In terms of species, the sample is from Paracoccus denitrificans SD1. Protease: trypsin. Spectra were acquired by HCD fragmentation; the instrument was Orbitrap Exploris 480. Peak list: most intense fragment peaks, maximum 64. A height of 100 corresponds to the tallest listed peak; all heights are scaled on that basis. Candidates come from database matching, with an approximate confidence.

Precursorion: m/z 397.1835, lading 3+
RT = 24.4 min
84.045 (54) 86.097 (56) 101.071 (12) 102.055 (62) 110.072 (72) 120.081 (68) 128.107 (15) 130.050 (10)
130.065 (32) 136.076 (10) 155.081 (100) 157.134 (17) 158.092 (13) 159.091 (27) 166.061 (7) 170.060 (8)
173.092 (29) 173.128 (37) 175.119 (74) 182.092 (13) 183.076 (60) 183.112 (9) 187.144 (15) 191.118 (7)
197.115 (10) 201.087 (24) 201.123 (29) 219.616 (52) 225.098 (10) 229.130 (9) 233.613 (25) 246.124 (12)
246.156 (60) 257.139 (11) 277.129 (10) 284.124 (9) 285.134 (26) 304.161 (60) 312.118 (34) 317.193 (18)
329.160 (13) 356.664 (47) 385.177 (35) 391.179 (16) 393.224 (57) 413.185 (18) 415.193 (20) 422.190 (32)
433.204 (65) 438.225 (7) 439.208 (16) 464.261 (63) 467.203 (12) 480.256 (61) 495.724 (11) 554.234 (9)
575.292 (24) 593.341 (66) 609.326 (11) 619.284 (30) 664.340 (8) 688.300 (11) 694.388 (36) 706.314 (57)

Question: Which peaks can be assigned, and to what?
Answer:
imm(E-H2O) 84.045
a1+ 101.071
imm(E) 102.055
imm(H) 110.072
imm(F) 120.081
y1-NH3+ 158.092
imm(W) 159.091
y1+ 175.119
b2-H2O+ 182.092
b2-NH3+ 183.076
b4-H2O++ 233.613
b5-H2O++ 277.129
y2+ 304.161
b3-H2O+ 329.160
prec-H2O+++ 391.179
y6-H2O++ 413.185
y3-H2O+ 415.193
y6++ 422.190
y3+ 433.204
b4-NH3+ 467.203
y7++ 495.724
b5-NH3+ 554.234
y4+ 619.284
y5-H2O+ 688.300
y5+ 706.314

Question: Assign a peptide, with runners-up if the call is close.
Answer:
1. QAFHSWEER - 99%

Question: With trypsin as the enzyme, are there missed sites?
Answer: The peptide contains none.

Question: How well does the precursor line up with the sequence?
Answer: The error is -2.1 ppm relative to the theoretical m/z of 397.1843.

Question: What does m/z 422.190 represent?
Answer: m/z 422.190 is labelled y6++, which refers to the last 6 residues (HSWEER), charge 2+.